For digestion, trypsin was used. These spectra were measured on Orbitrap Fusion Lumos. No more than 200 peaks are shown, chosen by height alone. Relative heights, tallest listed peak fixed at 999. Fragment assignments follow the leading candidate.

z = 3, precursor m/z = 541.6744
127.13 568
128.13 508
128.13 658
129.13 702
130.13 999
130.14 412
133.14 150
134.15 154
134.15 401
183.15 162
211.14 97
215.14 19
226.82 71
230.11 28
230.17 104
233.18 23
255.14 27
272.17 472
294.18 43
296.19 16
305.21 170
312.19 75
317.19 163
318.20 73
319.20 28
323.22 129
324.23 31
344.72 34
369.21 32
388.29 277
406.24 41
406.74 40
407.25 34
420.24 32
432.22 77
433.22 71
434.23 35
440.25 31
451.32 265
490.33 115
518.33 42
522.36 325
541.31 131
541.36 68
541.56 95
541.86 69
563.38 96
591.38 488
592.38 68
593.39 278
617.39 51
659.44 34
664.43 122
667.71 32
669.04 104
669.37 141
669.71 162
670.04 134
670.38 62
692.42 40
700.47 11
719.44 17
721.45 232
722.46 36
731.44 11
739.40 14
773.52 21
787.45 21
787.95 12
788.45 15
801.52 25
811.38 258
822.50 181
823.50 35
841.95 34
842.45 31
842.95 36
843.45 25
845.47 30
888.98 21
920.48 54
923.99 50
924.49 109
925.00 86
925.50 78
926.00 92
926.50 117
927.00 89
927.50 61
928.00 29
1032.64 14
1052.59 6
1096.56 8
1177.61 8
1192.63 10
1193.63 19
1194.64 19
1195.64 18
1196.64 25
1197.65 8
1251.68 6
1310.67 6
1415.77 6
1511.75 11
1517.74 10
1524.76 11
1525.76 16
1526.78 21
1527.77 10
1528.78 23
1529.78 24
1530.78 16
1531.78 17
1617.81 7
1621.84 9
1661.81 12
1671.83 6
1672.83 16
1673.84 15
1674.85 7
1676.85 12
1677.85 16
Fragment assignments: 127.13 reporter, 128.13 reporter, 128.13 reporter, 129.13 reporter, 130.13 reporter, 130.14 reporter, 133.14 reporter, 134.15 reporter, 134.15 reporter, 230.11 int. TGA, 294.18 int. PLT-H2O, 296.19 b(3)^2, 305.21 tag ion, 312.19 int. PLT, 344.72 b(4)^2, 369.21 int. PLTG, 440.25 int. PLTGA, 451.32 y(1), 522.36 y(2), 563.38 a(3), 591.38 b(3), 592.38 b(3) isotope, 593.39 y(3), 664.43 y(4), 700.47 int. GK[+304.2071]PL, 721.45 y(5), 722.46 y(5) isotope, 773.52 a(5), 801.52 b(5), 822.50 y(6), 823.50 y(6) isotope, 1032.64 y(8)
First choice: TGK[+304.2071]PLTGAAAK[+304.2071]
Match confidence: 0.99
PTMs: a TMTpro tag on K3 and a TMTpro tag on K11
Chemical formula: C60[13C]14H129N15[15N]4O20
Precursor mass error: +0.1 ppm
Organism: Bdellovibrio bacteriovorus